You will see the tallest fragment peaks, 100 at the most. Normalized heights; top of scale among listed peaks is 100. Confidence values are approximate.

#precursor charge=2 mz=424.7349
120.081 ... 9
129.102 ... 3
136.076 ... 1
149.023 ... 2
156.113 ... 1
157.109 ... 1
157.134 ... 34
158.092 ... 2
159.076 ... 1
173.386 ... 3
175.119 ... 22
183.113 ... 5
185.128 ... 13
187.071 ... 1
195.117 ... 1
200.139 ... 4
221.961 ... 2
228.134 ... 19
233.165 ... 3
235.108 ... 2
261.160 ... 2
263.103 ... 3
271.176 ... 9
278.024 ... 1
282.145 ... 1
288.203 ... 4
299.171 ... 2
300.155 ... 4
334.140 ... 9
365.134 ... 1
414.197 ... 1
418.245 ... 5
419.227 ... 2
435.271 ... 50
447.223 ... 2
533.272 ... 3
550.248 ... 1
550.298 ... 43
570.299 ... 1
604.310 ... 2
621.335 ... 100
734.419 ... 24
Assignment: (carb)-ALADFIR (0.85)
Chemical formula: C38H61N11O11; Precursor error: +0.1 ppm; Share of listed intensity explained: 93%; Bond coverage: 6 of 6; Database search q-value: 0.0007; Neutral mass: 847.455 Da
Ion assignments: y5 (621.335); y3 (435.271); y4 (550.298); internal LA-CO (157.134); y6 (734.419); y1 (175.119); b2 (228.134); internal LA (185.128); a3 (271.176); internal ADF (334.140); immonium F (120.081); y3-NH3 (418.245); y2 (288.203); internal LAD (300.155); a2 (200.139); internal DF (263.103); internal FI-CO (233.165); y4-NH3 (533.272); y1-NH3 (158.092); y5-NH3 (604.310); internal FI (261.160); internal LADF (447.223); internal DF-CO (235.108); b3 (299.171); internal AD (187.071); y1-H2O (157.109); b4 (414.197); internal AD-CO (159.076)

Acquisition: The sample: organism: human gut microbiota; material: fecal microbes (stool). Digest: trypsin. MS instrument: Orbitrap Fusion | fragmentation: HCD.